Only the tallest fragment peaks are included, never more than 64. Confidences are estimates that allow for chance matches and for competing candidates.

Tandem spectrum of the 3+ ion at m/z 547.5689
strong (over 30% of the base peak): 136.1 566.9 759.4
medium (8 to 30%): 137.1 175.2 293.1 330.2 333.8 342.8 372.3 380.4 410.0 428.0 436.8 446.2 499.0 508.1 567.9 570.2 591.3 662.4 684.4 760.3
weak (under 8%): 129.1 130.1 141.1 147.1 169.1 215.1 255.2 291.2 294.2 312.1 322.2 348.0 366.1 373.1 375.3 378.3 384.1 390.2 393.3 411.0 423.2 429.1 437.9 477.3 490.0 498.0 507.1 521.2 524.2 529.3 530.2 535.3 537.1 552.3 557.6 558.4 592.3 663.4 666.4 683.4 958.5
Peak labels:
175.2,y1+
390.2,y3+
477.3,y4+
591.3,y5+
662.4,y6+
759.4,y7+
380.4,y7++
684.4,y12++
372.3,y3-H2O+
169.1,b2-H2O+
384.1,b4-H2O+
570.2,b6-H2O+
683.4,b7-H2O+
592.3,y5+ isotope
663.4,y6+ isotope
760.3,y7+ isotope
Rank 1: EGSQGELT[Phospho]PANSQSR
How sure: 0.65
Runners-up: EGS[Phospho]QGELTPANSQSR 0.35
Source protein: COP9 signalosome complex subunit 1 (Gps1, Q99LD4) | Protein positions: 452-466 | Species: Mus musculus | Neutral mass: 1639.685 Da

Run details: The biological source of the sample is Mus musculus. The mass spectrometer used for acquisition was Orbitrap Fusion Lumos. The fragment scans are low resolution (about ±0.5 m/z).